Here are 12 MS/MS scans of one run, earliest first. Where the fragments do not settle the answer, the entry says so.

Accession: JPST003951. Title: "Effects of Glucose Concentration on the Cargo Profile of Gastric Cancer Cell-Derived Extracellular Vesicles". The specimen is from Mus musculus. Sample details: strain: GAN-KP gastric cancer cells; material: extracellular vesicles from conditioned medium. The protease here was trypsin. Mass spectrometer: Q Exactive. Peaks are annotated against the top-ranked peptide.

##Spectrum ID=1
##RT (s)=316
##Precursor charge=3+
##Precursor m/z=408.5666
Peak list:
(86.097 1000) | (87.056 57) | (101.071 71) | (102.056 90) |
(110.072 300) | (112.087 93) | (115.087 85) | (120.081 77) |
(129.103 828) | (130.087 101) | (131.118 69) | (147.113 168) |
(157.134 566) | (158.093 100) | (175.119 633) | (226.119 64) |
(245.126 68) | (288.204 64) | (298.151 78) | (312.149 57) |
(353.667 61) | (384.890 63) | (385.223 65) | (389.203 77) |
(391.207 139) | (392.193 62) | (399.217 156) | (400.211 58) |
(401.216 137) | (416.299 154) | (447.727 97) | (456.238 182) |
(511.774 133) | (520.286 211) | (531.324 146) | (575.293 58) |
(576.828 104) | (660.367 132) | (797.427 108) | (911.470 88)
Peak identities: 175.119 = y1, 288.204 = y2, 416.299 = y3, 531.324 = y4, 660.367 = y5, 797.427 = y6, 399.217 = y6++, 911.470 = y7, 456.238 = y7++, 520.286 = y8++, 576.828 = y9++, 384.890 = y9+++, 158.093 = y1-NH3, 447.727 = y7-NH3++, 511.774 = y8-NH3++, 157.134 = a2, 86.097 = imm. L/I, 87.056 = imm. N, 102.056 = imm. E, 110.072 = imm. H, 112.087 = imm. R-NH3, 385.223 = y9+++ isotope
Ranking: {"ALKNHEDKIR": "high, 99%"}
Precursor error: -0.2 ppm | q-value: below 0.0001 | Neutral mass: 1222.678 Da | Order not fixed by the main ion series: none

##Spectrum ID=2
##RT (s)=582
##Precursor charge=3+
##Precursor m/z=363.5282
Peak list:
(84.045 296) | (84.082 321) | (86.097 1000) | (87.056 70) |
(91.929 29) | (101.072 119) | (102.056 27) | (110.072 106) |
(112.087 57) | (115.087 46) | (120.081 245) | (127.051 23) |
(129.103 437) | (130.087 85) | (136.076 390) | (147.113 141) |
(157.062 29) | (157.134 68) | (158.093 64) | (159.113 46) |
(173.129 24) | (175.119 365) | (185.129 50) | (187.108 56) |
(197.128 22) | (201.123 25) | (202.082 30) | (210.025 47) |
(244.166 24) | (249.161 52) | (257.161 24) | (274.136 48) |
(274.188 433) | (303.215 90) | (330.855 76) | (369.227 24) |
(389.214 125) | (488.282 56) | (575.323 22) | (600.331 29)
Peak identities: 175.119 = y1, 274.188 = y2, 389.214 = y3, 488.282 = y4, 575.323 = y5, 185.129 = b2, 158.093 = y1-NH3, 257.161 = y2-NH3, 157.134 = a2, 244.166 = a3, 159.113 = int SV-CO, 187.108 = int SV, 202.082 = int SN, 84.045 = imm. Q-NH3, 86.097 = imm. L/I, 87.056 = imm. N, 101.072 = imm. Q, 112.087 = imm. R-NH3
Ranking: {"IASNQSVDVR": "high, 99%"}
Precursor error: +0.5 ppm | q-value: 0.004 | Neutral mass: 1087.563 Da | Order not fixed by the main ion series: I1-A2, S3-Q5

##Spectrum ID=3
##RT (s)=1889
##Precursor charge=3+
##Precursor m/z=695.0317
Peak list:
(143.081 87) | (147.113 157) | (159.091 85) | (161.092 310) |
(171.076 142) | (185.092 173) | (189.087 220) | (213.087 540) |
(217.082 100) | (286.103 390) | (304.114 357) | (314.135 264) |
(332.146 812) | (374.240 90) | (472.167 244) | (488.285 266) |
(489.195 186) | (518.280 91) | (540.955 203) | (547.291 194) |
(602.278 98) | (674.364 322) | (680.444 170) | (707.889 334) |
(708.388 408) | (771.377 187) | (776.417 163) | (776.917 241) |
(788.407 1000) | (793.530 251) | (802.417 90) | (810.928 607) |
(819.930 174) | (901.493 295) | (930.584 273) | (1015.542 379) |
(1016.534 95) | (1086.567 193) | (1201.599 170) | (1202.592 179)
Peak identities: 332.146 = y3, 680.444 = b6, 793.530 = b7, 930.584 = b8, 707.889 = b12++, 776.417 = b13++, 819.930 = b14++, 217.082 = y2-H2O, 314.135 = y3-H2O, 810.928 = b14-H2O++, 708.388 = b12++ isotope, 776.917 = b13++ isotope
Ranking: {"RLSPLLLHHTMDHSIPDT": "fairly high, 90%"}
Precursor error: +2.5 ppm | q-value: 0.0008 | Neutral mass: 2082.073 Da | Order not fixed by the main ion series: R1-L6, H9-D12, P16-T18

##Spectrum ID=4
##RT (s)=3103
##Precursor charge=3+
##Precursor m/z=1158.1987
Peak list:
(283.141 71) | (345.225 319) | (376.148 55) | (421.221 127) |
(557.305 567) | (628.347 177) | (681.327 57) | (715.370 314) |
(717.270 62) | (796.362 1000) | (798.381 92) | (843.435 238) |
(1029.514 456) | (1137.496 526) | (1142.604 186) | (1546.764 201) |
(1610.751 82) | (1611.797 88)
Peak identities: 345.225 = y3, 557.305 = y5, 628.347 = y6, 715.370 = y7, 843.435 = y8, 1029.514 = y9, 1142.604 = y10, 1610.751 = y14, 421.221 = b3, 681.327 = b5, 796.362 = b6, 1137.496 = b9, 1546.764 = y14-CH4SO, 283.141 = int PGQ, 376.148 = int PYD, 717.270 = int PYDPED
Ranking: {"RYTPYDPEDPGQETNVSM[+15.9949]SFIWQSAPDIGR": "fairly high, 90%"}
Precursor error: +1.9 ppm | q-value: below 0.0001 | Neutral mass: 3471.574 Da | Order not fixed by the main ion series: R1-T3, P4-Y5, P7-D9, P10-V16, S17-F20, P26-D27, I28-R30

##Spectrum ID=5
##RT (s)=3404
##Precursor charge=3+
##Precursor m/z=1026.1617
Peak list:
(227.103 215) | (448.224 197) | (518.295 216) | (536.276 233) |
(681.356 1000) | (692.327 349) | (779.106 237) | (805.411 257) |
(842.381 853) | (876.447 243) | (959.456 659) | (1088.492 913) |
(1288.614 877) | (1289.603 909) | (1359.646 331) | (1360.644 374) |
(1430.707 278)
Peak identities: 518.295 = y4, 681.356 = y5, 959.456 = y7, 1088.492 = y8, 1288.614 = y10, 1359.646 = y11, 1430.707 = y12, 842.381 = b9, 1360.644 = y24-NH3++, 536.276 = b7-H2O, 1289.603 = b14-H2O, 227.103 = int PE
Ranking: {"AGGGPTLQC[+57.0215]PPPSSPEIAASLEYDYETIR": "fairly high, 90%"}
Precursor error: +4.5 ppm | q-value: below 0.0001 | Neutral mass: 3075.463 Da | Order not fixed by the main ion series: A1-C9, P10-I17, S20-L21, Y23-D24, E26-R29

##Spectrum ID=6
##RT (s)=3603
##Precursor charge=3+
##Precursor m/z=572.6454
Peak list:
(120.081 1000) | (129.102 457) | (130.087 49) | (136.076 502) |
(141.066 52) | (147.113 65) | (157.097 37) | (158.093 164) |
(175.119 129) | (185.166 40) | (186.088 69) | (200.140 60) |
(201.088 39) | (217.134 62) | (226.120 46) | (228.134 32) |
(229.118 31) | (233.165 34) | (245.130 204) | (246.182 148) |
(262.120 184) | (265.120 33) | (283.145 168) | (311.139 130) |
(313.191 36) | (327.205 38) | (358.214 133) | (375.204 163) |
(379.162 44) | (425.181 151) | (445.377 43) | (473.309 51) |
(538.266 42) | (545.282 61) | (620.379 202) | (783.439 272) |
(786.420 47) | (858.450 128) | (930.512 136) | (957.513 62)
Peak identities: 147.113 = y1, 246.182 = y2, 473.309 = y4, 620.379 = y5, 783.439 = y6, 930.512 = y7, 186.088 = b2, 786.420 = b7, 129.102 = y1-H2O, 130.087 = y1-NH3, 158.093 = a2, 200.140 = int NI-CO, 217.134 = int PF-CO, 228.134 = int NI, 245.130 = int PF, 262.120 = int FN, 283.145 = int FY-CO, 311.139 = int FY, 327.205 = int NIV, 358.214 = int PFL, 375.204 = int FNI, 425.181 = int YFN, 538.266 = int YFNI, 120.081 = imm. F, 136.076 = imm. Y
Ranking: {"NADKPFLFYFNIVK": "high, 99%"}
Precursor error: +3.5 ppm | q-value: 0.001 | Neutral mass: 1714.914 Da | Order not fixed by the main ion series: N1-A2, D3-L7, N11-I12

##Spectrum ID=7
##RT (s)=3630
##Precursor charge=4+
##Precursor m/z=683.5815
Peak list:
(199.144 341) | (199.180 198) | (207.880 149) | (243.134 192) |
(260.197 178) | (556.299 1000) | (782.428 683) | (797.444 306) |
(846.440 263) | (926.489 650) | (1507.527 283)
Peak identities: 556.299 = y4, 797.444 = y6, 926.489 = y7, 199.144 = b2, 243.134 = int EI
Ranking: {"VVESGDQDHSFVFNIMEIQPFHR": "low, 60%", "other": "low, 40%"}
Neutral mass: 2730.297 Da

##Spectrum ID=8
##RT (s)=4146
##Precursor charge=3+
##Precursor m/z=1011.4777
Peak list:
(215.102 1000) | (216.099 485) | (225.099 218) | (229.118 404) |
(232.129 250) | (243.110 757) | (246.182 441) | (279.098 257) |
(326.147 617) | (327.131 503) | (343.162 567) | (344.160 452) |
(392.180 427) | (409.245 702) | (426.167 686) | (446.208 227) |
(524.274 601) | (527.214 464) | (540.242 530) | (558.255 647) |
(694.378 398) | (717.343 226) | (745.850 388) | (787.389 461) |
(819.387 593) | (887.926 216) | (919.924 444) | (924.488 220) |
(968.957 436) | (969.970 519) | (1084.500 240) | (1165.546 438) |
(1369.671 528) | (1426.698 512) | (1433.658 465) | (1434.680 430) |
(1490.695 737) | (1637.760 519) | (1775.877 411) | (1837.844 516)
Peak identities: 246.182 = y2, 409.245 = y3, 524.274 = y4, 694.378 = y6, 1433.658 = y12, 717.343 = y12++, 1490.695 = y13, 745.850 = y13++, 1637.760 = y14, 819.387 = y14++, 1837.844 = y16, 968.957 = y17++, 215.102 = b2, 343.162 = b3, 558.255 = b5, 1369.671 = y12-CH4SO, 1426.698 = y13-CH4SO, 787.389 = y14-CH4SO++, 540.242 = b5-H2O, 216.099 = int NT, 229.118 = int DI, 243.110 = int QN, 279.098 = int YD, 326.147 = int QNT-H2O, 344.160 = int QNT, 392.180 = int YDI, 426.167 = int FYD, 527.214 = int TFYD
Ranking: {"DVQNTFYDIVAEFGPM[+15.9949]EHTQAVDYVK": "fairly high, 90%"}
Precursor error: +6.7 ppm | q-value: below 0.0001 | Neutral mass: 3031.411 Da | Order not fixed by the main ion series: D1-V2, N4-T5, F6-I9, A11-E12, P15-Q20, A21-V22, V25-K26

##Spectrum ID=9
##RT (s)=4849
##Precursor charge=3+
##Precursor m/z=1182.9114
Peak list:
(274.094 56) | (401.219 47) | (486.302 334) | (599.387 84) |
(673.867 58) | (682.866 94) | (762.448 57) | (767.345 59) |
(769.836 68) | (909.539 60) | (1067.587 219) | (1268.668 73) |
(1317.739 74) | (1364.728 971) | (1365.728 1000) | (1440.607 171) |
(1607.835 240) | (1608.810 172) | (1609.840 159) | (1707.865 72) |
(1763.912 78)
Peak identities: 486.302 = y4, 599.387 = y5, 762.448 = y6, 1067.587 = y9, 1364.728 = y12, 682.866 = y12++, 1607.835 = y14, 1763.912 = y16, 1440.607 = b11, 673.867 = y12-H2O++, 401.219 = int PVFG, 1365.728 = y12 isotope
Ranking: {"KPWMTFC[+57.0215]SSEWPVFGVGWPAEGTFYLPTIR": "fairly high, 90%"}
Precursor error: +5.2 ppm | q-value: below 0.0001 | Neutral mass: 3545.712 Da | Order not fixed by the main ion series: K1-W11, P12-F14, G15-V16, G17-W18, P19-E21, G22-F24, P27-R30

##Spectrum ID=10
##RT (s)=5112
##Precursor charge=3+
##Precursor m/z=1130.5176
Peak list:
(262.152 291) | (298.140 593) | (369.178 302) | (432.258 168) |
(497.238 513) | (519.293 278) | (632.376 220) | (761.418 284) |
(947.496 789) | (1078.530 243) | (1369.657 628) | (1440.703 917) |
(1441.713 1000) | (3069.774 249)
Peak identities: 262.152 = y2, 432.258 = y4, 519.293 = y5, 632.376 = y6, 761.418 = y7, 947.496 = y8, 1078.530 = y9, 1369.657 = y11, 1440.703 = y12, 298.140 = int PEA, 369.178 = int PEAA, 497.238 = int PEAAQ, 1441.713 = y12 isotope
Ranking: {"LC[+57.0215]GGDDDAAGQFFPEAAQVAYQMWELSAVSR": "fairly high, 90%"}
Precursor error: +5.3 ppm | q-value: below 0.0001 | Neutral mass: 3388.531 Da | Order not fixed by the main ion series: L1-V19, Y21-Q22, A28-V29, S30-R31

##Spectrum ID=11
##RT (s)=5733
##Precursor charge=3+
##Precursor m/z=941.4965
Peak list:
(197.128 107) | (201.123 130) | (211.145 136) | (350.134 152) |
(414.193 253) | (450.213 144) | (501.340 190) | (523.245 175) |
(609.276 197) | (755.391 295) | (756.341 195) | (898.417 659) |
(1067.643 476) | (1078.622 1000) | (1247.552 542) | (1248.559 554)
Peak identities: 755.391 = y6, 1078.622 = y9, 609.276 = b6, 756.341 = b7, 414.193 = b8++, 898.417 = b9, 523.245 = b10++, 1247.552 = b12, 201.123 = y2-NH3, 211.145 = int LP, 350.134 = int FSD, 1248.559 = b12 isotope
Ranking: {"HQSGAQFAAFSDILSALPLIGFFWAK": "fairly high, 90%"}
Precursor error: +3.0 ppm | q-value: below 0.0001 | Neutral mass: 2821.468 Da | Order not fixed by the main ion series: H1-Q6, S11-D12, I13-L17, P18-I20, G21-K26

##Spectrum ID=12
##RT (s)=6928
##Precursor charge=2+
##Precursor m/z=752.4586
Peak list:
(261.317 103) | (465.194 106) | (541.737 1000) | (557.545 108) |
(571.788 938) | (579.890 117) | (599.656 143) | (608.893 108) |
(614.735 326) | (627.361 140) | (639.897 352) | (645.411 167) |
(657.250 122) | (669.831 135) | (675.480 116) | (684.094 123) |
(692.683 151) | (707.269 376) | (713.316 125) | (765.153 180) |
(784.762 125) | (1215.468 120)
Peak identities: 645.411 = b5
Ranking: {"YRVLLPGVKPAYK": "low, 60%", "other": "low, 40%"}
Neutral mass: 1502.903 Da